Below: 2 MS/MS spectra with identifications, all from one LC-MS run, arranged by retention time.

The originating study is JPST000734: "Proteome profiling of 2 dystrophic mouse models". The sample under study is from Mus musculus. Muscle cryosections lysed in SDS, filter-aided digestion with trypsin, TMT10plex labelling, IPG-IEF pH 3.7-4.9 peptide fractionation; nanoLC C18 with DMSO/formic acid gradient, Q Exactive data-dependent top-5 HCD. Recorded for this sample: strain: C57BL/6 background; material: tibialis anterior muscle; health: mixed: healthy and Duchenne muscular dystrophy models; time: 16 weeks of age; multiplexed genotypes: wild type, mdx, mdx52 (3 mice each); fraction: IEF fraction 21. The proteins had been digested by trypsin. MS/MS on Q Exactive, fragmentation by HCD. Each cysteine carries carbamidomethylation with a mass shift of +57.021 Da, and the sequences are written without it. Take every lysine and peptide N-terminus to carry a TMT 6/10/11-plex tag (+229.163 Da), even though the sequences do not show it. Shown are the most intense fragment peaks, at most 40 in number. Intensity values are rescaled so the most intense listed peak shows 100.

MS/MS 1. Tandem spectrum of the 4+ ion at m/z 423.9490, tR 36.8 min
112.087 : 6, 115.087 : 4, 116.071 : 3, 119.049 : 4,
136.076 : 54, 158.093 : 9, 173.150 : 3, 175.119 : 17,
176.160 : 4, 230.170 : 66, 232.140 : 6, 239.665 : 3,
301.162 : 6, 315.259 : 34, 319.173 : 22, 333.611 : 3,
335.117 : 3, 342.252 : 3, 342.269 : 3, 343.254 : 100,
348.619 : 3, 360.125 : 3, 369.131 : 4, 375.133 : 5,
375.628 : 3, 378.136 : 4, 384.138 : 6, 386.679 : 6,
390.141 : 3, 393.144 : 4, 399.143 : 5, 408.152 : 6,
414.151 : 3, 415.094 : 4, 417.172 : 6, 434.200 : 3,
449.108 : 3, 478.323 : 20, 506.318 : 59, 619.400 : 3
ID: LYINDASSQDSGR with a calcium ion in place of two protons (+37.947 Da) (unlocalised) (prob. 90%)
Taxon: Mus musculus
Peaks accounted for: {"112.087": "immonium R-NH3", "136.076": "immonium Y", "158.093": "y1-NH3", "175.119": "y1", "230.170": "tag ion", "232.140": "y2", "301.162": "y3-H2O", "315.259": "a1", "319.173": "y3", "335.117": "y6-H2O²⁺", "343.254": "b1", "414.151": "y8-H2O²⁺", "478.323": "a2", "506.318": "b2", "619.400": "b3"}

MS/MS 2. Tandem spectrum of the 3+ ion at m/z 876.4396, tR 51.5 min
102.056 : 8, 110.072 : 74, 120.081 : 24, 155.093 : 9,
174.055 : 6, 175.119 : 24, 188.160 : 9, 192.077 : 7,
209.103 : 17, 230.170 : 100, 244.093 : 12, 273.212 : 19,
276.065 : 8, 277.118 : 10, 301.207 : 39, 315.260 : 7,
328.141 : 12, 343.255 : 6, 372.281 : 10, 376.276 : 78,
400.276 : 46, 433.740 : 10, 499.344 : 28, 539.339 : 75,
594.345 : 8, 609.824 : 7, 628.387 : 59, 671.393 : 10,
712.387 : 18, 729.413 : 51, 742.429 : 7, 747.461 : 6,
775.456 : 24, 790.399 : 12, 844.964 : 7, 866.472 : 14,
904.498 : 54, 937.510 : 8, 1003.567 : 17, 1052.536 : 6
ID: AVVEFEVNEDDVDAHW(kyn)YK (prob. 90%)
Calculated monoisotopic mass: 2626.2957 Da
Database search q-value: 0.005
Taxon: Mus musculus
Peaks accounted for: {"102.056": "immonium E", "110.072": "immonium H", "120.081": "immonium F", "209.103": "int AH", "230.170": "tag ion", "244.093": "int NE", "273.212": "a1", "277.118": "int EF", "301.207": "b1", "328.141": "int HW(kyn)", "372.281": "a2", "376.276": "y1", "400.276": "b2", "433.740": "y4²⁺", "499.344": "b3", "539.339": "y2", "628.387": "b4", "712.387": "y3-NH3", "729.413": "y3", "747.461": "a5", "775.456": "b5", "866.472": "y4", "904.498": "b6", "937.510": "y5", "1003.567": "b7", "1052.536": "y6"}